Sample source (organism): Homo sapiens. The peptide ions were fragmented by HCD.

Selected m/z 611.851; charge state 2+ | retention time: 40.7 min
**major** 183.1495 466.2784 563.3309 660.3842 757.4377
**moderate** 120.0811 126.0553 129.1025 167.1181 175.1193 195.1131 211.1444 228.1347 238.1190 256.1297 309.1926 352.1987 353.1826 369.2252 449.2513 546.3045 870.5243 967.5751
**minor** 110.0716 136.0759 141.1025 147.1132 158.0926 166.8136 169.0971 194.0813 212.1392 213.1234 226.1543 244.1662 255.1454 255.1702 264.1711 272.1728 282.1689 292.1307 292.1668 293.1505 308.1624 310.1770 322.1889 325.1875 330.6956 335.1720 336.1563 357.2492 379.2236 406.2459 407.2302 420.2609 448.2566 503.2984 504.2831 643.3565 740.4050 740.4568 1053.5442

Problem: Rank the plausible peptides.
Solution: [+42.0106]-RGPLPPPPPPR
How sure: 90%

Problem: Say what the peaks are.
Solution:
mz,ion
175.12,y1
272.17,y2
369.23,y3
870.52,y8
967.58,y9
466.28,b4
563.33,b5
282.17,b5 2+
660.38,b6
330.70,b6 2+
757.44,b7
379.22,b7 2+
158.09,y1-NH3
255.15,y2-NH3
352.20,y3-NH3
504.28,y10-NH3 2+
449.25,b4-NH3
546.30,b5-NH3
643.36,b6-NH3
740.41,b7-NH3
167.12,int(PP-CO)
183.15,int(PL-CO)
195.11,int(PP)
211.14,int(PL)
292.17,int(PPP)

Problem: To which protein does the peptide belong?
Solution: Zinc finger CCHC domain-containing protein 2 (ZCCHC2, Q9C0B9), residues 55 to 65.

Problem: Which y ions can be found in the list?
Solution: y1, y2, y3, y8 and y9.

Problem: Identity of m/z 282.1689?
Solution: What appears at m/z 282.1689 is b5 2+, namely the first 5 residues (RGPLP), charge 2+.

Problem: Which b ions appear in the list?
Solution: b4, b5, b6 and b7.